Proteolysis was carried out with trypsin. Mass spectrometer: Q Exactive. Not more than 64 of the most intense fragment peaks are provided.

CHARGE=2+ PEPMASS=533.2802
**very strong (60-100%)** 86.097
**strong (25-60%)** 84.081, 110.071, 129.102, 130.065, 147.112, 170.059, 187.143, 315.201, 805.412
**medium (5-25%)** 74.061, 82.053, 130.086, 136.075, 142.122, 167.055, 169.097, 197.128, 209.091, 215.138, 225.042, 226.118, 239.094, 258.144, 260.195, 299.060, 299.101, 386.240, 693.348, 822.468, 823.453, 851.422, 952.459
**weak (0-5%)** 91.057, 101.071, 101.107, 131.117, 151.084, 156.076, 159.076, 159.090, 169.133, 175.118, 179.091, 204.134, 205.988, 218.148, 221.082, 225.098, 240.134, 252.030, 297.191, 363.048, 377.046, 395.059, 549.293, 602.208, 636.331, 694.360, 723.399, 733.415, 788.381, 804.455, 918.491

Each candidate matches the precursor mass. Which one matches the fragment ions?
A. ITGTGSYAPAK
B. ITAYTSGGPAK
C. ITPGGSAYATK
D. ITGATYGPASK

The answer is A, ITGTGSYAPAK.

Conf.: 99%
Explained peaks: 147.112 is y1 +K, 218.148 is y2 +A, 315.201 is y3 +P, 386.240 is y4 +A, 549.293 is y5 +Y, 636.331 is y6 +S, 693.348 is y7 +G, 851.422 is y9 +GT, 952.459 is y10 +T, 215.138 is b2 +IT, 129.102 is y1-H2O, 130.086 is y1-NH3, 297.191 is y3-H2O, 197.128 is b2-H2O, 187.143 is a2, 159.076 is internal-TG, 169.097 is internal-AP, 240.134 is internal-APA, 74.061 is Imm-T, 84.081 is Imm-K-NH3, 86.097 is Imm-L/I, 101.107 is Imm-K, 136.075 is Imm-Y